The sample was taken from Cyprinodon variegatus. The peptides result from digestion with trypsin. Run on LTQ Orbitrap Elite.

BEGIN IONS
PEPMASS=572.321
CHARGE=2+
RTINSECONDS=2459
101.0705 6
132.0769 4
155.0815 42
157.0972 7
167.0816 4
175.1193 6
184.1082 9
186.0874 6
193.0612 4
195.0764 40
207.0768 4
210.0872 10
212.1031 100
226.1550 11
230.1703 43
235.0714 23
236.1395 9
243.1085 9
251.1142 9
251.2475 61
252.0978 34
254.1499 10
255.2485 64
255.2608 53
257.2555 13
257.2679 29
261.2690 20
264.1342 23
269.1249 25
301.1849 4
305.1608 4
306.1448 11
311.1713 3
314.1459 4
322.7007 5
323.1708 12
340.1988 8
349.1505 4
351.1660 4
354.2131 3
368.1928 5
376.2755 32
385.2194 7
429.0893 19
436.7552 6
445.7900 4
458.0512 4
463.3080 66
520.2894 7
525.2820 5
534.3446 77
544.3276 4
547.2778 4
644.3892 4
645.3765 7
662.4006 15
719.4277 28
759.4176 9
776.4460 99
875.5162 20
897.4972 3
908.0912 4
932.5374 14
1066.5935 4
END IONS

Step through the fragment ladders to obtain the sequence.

Neutral mass 1142.627 Da (precursor m/z 572.321, 2+).

y series, reading in from the C-terminus, initial value water plus a proton (19.018):
y1 376.2755: +357.2577 = K(+229.16)
y2 463.3080: +87.0325 = S
y3 534.3446: +71.0366 = A
y4 662.4006: +128.0560 = Q
y5 719.4277: +57.0271 = G
y6 776.4460: +57.0183 = G
y7 875.5162: +99.0702 = V
y8 932.5374: +57.0212 = G
Remaining mass between the last y ion and MH+: 211.10 = a gap that fits N + P (order open)

Here is the b series, read from the N-terminus and starting from a proton (1.007):
b2 212.1031: +211.0958 = a gap that fits N + P (order open)
b3 269.1249: +57.0218 = G
b4 368.1928: +99.0679 = V

That gives <211.0958>GVGGQASK[TMT6plex]; these steps do not settle the rest.

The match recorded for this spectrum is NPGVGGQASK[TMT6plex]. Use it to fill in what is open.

Gap 211.0958 -> NP (211.096)
Its calculated mass is 1142.625 Da, and the precursor gives 1142.627.

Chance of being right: 99%
Marked peaks: 101.07 (imm(Q)) | 155.08 (internal PG) | 157.10 (internal GV) | 184.11 (a2) | 186.09 (internal GQ) | 195.08 (b2-NH3) | 212.10 (b2) | 230.17 (tag ion) | 243.11 (internal GGQ) | 251.11 (b3-H2O) | 252.10 (b3-NH3) | 254.15 (internal PGV) | 269.12 (b3) | 311.17 (internal PGVG) | 314.15 (internal GGQA) | 340.20 (a4) | 351.17 (b4-NH3) | 368.19 (b4) | 376.28 (y1) | 463.31 (y2) | 534.34 (y3) | 644.39 (y4-H2O) | 645.38 (y4-NH3) | 662.40 (y4) | 719.43 (y5) | 759.42 (y6-NH3) | 776.45 (y6) | 875.52 (y7) | 932.54 (y8)